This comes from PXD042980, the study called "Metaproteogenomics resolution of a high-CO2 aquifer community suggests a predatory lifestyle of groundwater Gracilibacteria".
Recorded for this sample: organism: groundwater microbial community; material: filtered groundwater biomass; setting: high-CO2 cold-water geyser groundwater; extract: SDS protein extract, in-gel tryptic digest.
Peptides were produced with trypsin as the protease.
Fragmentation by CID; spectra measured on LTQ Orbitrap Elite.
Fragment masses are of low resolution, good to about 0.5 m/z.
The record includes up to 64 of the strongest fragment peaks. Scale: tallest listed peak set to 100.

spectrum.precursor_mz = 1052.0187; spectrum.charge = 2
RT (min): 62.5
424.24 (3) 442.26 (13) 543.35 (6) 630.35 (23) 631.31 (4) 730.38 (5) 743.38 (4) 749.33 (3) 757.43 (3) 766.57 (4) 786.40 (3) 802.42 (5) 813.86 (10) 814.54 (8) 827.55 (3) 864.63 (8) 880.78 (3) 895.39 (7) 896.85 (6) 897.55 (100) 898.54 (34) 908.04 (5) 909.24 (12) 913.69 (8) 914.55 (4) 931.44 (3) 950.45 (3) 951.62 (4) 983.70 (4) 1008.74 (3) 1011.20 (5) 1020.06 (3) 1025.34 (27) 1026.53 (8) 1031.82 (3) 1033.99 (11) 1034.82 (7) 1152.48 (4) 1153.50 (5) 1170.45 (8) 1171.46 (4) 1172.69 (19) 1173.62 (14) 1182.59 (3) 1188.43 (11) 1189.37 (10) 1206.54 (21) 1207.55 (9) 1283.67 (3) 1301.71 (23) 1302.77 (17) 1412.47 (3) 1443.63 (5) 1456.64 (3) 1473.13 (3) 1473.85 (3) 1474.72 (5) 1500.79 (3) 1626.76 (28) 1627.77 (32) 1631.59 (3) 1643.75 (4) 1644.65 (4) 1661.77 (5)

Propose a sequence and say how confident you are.
SNSSTPDIEFQPGISTPLGR (confident, 99%)

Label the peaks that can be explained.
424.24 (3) [y4-18] 442.26 (13) [y4] 543.35 (6) [y5] 630.35 (23) [y6] 631.31 (4) [y6 isotope] 730.38 (5) [unknown] 743.38 (4) [y7] 749.33 (3) [unknown] 757.43 (3) [unknown] 766.57 (4) [unknown] 786.40 (3) [unknown] 802.42 (5) [b8] 813.86 (10) [y15^2+] 814.54 (8) [unknown] 827.55 (3) [unknown] 864.63 (8) [y16^2+] 880.78 (3) [unknown] 895.39 (7) [unknown] 896.85 (6) [unknown] 897.55 (100) [y9] 898.54 (34) [y9 isotope] 908.04 (5) [y17^2+] 909.24 (12) [unknown] 913.69 (8) [unknown] 914.55 (4) [unknown] 931.44 (3) [b9] 950.45 (3) [unknown] 951.62 (4) [y18^2+] 983.70 (4) [unknown] 1008.74 (3) [unknown] 1011.20 (5) [unknown] 1020.06 (3) [unknown] 1025.34 (27) [unknown] 1026.53 (8) [unknown] 1031.82 (3) [unknown] 1033.99 (11) [unknown] 1034.82 (7) [unknown] 1152.48 (4) [unknown] 1153.50 (5) [unknown] 1170.45 (8) [unknown] 1171.46 (4) [unknown] 1172.69 (19) [y11] 1173.62 (14) [y11 isotope] 1182.59 (3) [unknown] 1188.43 (11) [b11-18] 1189.37 (10) [unknown] 1206.54 (21) [b11] 1207.55 (9) [b11 isotope] 1283.67 (3) [y12-18] 1301.71 (23) [y12] 1302.77 (17) [y12 isotope] 1412.47 (3) [unknown] 1443.63 (5) [unknown] 1456.64 (3) [b14-17] 1473.13 (3) [unknown] 1473.85 (3) [unknown] 1474.72 (5) [unknown] 1500.79 (3) [unknown] 1626.76 (28) [y15] 1627.77 (32) [y15 isotope] 1631.59 (3) [unknown] 1643.75 (4) [b16-18] 1644.65 (4) [b16-17] 1661.77 (5) [b16]

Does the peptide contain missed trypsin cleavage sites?
It has none.